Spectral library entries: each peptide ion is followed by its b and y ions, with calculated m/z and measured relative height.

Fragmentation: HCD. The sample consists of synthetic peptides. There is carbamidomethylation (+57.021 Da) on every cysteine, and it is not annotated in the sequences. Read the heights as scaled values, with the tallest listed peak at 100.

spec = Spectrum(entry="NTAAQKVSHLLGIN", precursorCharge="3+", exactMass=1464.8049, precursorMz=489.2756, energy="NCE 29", mz=[133.061, 216.098, 287.135, 358.172, 469.246, 525.788, 582.330, 610.841, 625.864], ab=[100, 31, 7, 5, 19, 17, 7, 24, 8], label=["y1", "b2", "b3", "b4", "b9^2+", "b10^2+", "b11^2+", "b12^2+", "y12^2+"])

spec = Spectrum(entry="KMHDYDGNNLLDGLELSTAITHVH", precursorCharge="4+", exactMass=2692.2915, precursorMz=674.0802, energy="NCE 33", mz=[156.077, 255.145, 260.143, 260.145, 303.672, 339.190, 389.714, 392.204, 395.663, 397.202, 424.174, 433.230, 481.195, 489.772, 493.252, 512.229, 538.217, 594.759, 606.336, 639.346, 651.301, 675.292, 677.373, 696.859, 708.814, 737.325, 753.402, 778.421, 790.319, 793.867, 858.388, 865.453, 952.497, 961.383, 978.537, 1107.579, 1188.510], ab=[100, 13, 2, 2, 2, 5, 4, 16, 5, 4, 1, 5, 12, 2, 24, 4, 42, 20, 19, 3, 5, 10, 17, 4, 4, 13, 5, 18, 4, 4, 6, 30, 2, 6, 12, 7, 4], label=["y1", "y2", "b2", "y7^3+", "y5^2+", "y6^2+", "y7^2+", "y3", "b6^2+", "b3", "b7^2+", "y8^2+", "b8^2+", "y9^2+", "y4", "b4", "b9^2+", "b10^2+", "y5", "y12^2+", "b11^2+", "b5", "y6", "y13^2+", "b12^2+", "b13^2+", "y14^2+", "y7", "b6", "b14^2+", "b15^2+", "y8", "y18^2+", "b8", "y9", "y10", "b10"])

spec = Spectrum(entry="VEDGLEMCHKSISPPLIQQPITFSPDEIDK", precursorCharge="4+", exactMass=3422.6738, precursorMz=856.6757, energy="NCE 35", mz=[147.113, 229.118, 262.140, 344.145, 375.224, 401.167, 504.266, 514.251, 528.578, 619.293, 643.293, 716.346, 792.363, 803.378, 840.890, 897.432, 950.447, 953.974, 969.515, 1018.003, 1051.494, 1082.032, 1164.578, 1199.518, 1261.631, 1486.667], ab=[26, 45, 35, 12, 20, 11, 21, 16, 6, 12, 15, 100, 12, 64, 9, 34, 32, 9, 8, 11, 65, 9, 12, 12, 48, 12], label=["y1", "b2", "y2", "b3", "y3", "b4", "y4", "b5", "b14^3+", "y5", "b6", "y6", "b14^2+", "y7", "b15^2+", "b16^2+", "y8", "b17^2+", "y17^2+", "b18^2+", "y9", "b19^2+", "y10", "b10", "y11", "b13"])

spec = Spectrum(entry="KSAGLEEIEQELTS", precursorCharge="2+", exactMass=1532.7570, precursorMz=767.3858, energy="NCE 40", mz=[106.050, 207.098, 216.134, 287.171, 320.182, 344.193, 358.185, 457.277, 479.248, 543.277, 586.320, 607.799, 715.362, 828.446, 957.489, 1085.547, 1214.590, 1327.674], ab=[13, 100, 9, 8, 3, 11, 2, 37, 6, 3, 39, 5, 98, 83, 51, 22, 18, 2], label=["y1", "y2", "b2", "b3", "y3", "b4", "b7^2+", "b5", "b9^2+", "b10^2+", "b6", "b11^2+", "b7", "b8", "b9", "b10", "b11", "b12"])

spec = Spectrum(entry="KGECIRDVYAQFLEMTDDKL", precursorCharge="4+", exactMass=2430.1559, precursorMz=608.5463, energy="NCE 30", mz=[132.102, 260.197, 296.153, 361.673, 375.224, 398.197, 440.884, 479.742, 482.736, 489.906, 490.251, 556.271, 561.274, 588.281, 591.298, 596.793, 660.822, 722.339, 734.356, 790.898, 851.382, 855.419, 964.466, 1028.977, 1111.534, 1192.578], ab=[16, 7, 2, 5, 8, 2, 2, 4, 1, 2, 8, 1, 16, 2, 19, 28, 100, 25, 75, 16, 33, 18, 8, 2, 3, 2], label=["y1", "y2", "y5^2+", "y6^2+", "y3", "b10^3+", "b11^3+", "b8^2+", "y8^2+", "b12^3+", "y4", "y9^2+", "b9^2+", "b5", "y5", "b10^2+", "b11^2+", "y6", "b12^2+", "b13^2+", "y7", "b14^2+", "y8", "b17^2+", "y9", "b10"])

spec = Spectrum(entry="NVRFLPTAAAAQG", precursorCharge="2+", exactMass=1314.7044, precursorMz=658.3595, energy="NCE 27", mz=[204.098, 214.119, 275.135, 346.172, 364.216, 370.220, 414.740, 417.209, 450.259, 485.777, 488.246, 517.288, 521.296, 556.814, 620.844, 630.372, 686.347, 727.425, 828.473, 899.510, 970.547, 1041.584, 1102.600, 1112.621], ab=[32, 4, 13, 4, 1, 2, 4, 3, 41, 100, 1, 2, 64, 12, 1, 27, 8, 1, 6, 18, 27, 33, 1, 44], label=["y2", "b2", "y3", "y4", "b6^2+", "b3", "b7^2+", "y5", "b8^2+", "b9^2+", "y6", "b4", "b10^2+", "b11^2+", "b12^2+", "b5", "y8", "b6", "b7", "b8", "b9", "b10", "y11", "b11"])

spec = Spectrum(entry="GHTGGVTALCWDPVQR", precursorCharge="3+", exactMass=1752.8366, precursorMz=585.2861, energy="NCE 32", mz=[175.119, 195.088, 250.153, 296.135, 303.178, 305.651, 307.666, 341.169, 353.157, 397.711, 400.706, 402.246, 410.178, 477.727, 480.721, 499.299, 509.247, 537.263, 610.294, 614.326, 681.331, 794.416, 800.405, 954.446, 960.436, 1073.520, 1144.557, 1255.552], ab=[8, 4, 9, 3, 5, 1, 1, 6, 1, 2, 1, 3, 2, 1, 6, 100, 7, 1, 8, 28, 33, 19, 36, 9, 27, 4, 1, 2], label=["y1", "b2", "y4^2+", "b3", "y2", "b7^2+", "y5^2+", "b8^2+", "b4", "b9^2+", "y6^2+", "y3", "b5", "b10^2+", "y7^2+", "y4", "b6", "y8^2+", "b7", "y5", "b8", "b9", "y6", "b10", "y7", "y8", "y9", "b12"])

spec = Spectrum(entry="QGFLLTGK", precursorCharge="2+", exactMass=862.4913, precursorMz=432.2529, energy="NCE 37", mz=[147.113, 186.087, 204.134, 305.182, 333.156, 418.266, 531.350, 678.419, 717.393, 735.440], ab=[40, 5, 88, 100, 6, 46, 20, 5, 2, 2], label=["y1", "b2", "y2", "y3", "b3", "y4", "y5", "y6", "b7", "y7"])

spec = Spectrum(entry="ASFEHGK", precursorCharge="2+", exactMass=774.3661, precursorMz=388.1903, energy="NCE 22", mz=[147.113, 159.076, 204.134, 306.145, 309.156, 341.193, 352.672, 470.236, 572.246, 617.304, 629.268, 704.336], ab=[3, 38, 10, 1, 48, 19, 93, 25, 4, 100, 3, 50], label=["y1", "b2", "y2", "b3", "y5^2+", "y3", "y6^2+", "y4", "b5", "y5", "b6", "y6"])